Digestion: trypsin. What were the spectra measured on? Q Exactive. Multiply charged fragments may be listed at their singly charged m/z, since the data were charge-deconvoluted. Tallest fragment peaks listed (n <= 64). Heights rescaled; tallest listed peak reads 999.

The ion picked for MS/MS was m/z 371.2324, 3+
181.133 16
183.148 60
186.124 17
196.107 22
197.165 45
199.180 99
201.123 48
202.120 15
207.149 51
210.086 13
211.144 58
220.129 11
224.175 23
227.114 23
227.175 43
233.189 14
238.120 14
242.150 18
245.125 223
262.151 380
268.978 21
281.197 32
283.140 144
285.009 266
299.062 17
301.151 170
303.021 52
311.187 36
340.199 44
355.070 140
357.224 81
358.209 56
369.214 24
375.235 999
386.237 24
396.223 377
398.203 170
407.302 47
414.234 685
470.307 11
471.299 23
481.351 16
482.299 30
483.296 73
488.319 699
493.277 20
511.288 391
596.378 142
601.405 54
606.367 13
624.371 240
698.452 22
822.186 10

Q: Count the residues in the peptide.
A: Length: 10 residues.

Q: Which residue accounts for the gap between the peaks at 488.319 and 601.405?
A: The gap is 113.086, which matches leucine or isoleucine (L/I), residue mass 113.084.

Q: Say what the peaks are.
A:
ion	m/z
y(2) +SR	262.151
y(3) +L	375.235
y(4) +L	488.319
y(5) +L	601.405
y(6) +P	698.452
b(3) +DGK	301.151
b(4) +L	414.234
b(5) +P	511.288
b(6) +L	624.371
y(2)-NH3	245.125
y(3)-H2O	357.224
y(3)-NH3	358.209
y(4)-H2O	470.307
b(3)-H2O	283.140
b(4)-H2O	396.223
b(5)-H2O	493.277
b(6)-H2O	606.367
a(4)	386.237
a(5)	483.296
a(6)	596.378
internal-LP-CO	183.148
internal-GK	186.124
internal-LL-CO	199.180
internal-LS	201.123
internal-LP	211.144
internal-LL	227.175

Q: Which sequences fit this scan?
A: DGKLPLLLSR, probability 0.99

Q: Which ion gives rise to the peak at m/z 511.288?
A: The ion b(5) accounts for m/z 511.288: the first 5 residues (DGKLP), charge 1+.

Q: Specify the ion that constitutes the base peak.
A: m/z 375.235 is due to y(3), that is, the last 3 residues (LSR), charge 1+.